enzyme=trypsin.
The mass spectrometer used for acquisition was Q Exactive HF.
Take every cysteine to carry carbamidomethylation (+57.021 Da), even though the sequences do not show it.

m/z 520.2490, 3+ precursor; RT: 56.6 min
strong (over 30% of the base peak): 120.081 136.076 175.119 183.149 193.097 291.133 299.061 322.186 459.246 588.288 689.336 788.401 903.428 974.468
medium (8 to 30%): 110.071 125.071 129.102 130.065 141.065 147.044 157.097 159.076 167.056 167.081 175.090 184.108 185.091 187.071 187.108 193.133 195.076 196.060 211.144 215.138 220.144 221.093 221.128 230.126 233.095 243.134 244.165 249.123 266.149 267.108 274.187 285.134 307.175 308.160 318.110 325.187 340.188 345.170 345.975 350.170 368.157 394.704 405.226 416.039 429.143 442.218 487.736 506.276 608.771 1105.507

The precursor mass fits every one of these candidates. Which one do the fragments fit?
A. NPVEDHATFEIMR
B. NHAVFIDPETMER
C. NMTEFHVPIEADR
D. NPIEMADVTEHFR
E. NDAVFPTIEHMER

It's D: NPIEMADVTEHFR. Totals of matched b and y ions: 1 for A, 1 for B, 1 for C, 14 for D and 1 for E.

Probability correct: 0.99
Explained peaks:
y1	175.12
y2	322.19
y3	459.25
y3 2+	230.13
y4	588.29
y5	689.34
y5 2+	345.17
y6	788.40
y6 2+	394.70
y7	903.43
y8	974.47
y8 2+	487.74
y9	1105.51
b3	325.19
y3-NH3	442.22
y10-H2O 2+	608.77
b2-NH3	195.08
b3-H2O	307.18
b3-NH3	308.16
a2	184.11
int AD-CO	159.08
int PI-CO	183.15
int AD	187.07
int PI	211.14
int IE-CO	215.14
int IE	243.13
int EH	267.11
int HF	285.13
int MAD	318.11
int PIE	340.19
int TEH	368.16
H immonium	110.07
F immonium	120.08